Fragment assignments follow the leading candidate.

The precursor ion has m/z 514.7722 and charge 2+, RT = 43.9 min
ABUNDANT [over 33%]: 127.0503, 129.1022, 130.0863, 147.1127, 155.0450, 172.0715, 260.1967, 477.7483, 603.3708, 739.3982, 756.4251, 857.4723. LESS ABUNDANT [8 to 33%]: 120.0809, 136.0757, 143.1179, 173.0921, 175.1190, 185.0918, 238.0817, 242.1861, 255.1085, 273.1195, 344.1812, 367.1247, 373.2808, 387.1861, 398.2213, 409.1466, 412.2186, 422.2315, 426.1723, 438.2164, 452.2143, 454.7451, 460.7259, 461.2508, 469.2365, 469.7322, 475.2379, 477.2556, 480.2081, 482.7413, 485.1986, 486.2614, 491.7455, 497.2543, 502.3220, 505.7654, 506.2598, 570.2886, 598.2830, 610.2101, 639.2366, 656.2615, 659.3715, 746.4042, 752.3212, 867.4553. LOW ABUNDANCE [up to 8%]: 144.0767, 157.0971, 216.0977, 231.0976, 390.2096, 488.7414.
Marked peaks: 147.1127 -> y1 +K, 260.1967 -> y2 +L, 373.2808 -> y3 +I, 502.3220 -> y4 +E, 603.3708 -> y5 +T, 756.4251 -> y6 +H[Oxidation], 857.4723 -> y7 +T, 486.2614 -> y8++ +N, 172.0715 -> b2 +GN, 273.1195 -> b3 +T, 426.1723 -> b4 +H[Oxidation], 656.2615 -> b6 +TE, 129.1022 -> y1-H2O, 130.0863 -> y1-NH3, 242.1861 -> y2-H2O, 739.3982 -> y6-NH3, 477.2556 -> y8-H2O++, 477.7483 -> y8-NH3++, 155.0450 -> b2-NH3, 255.1085 -> b3-H2O, 409.1466 -> b4-NH3, 639.2366 -> b6-NH3, 752.3212 -> b7-NH3, 144.0767 -> a2, 505.7654 -> prec-H2O++, 506.2598 -> prec-NH3++, 216.0977 -> int NT, 231.0976 -> int TE, 344.1812 -> int TEI, 485.1986 -> int TH[Oxidation]TE
Rank 1: GNTH[Oxidation]TEILK (prob. 0.90)
Calculated mass: 1027.5298 Da
Precursor mass error: +0.0 ppm
Matched intensity: 66%
Cleavages seen: 8 of 8
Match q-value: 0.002
Taxon: Bos taurus
Neutral mass: 1027.530 Da
Order taken from the database: none

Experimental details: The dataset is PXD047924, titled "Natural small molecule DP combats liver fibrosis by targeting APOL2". The sample analysed here came from Homo sapiens. Sample details: strain: LX-2; material: hepatic stellate cells (live-cell labeling); comparison: 20 µM DP-PT probe versus 20 µM DP-PT probe plus 100 µM DP. The digestion used trypsin. Setup: Q Exactive, HCD.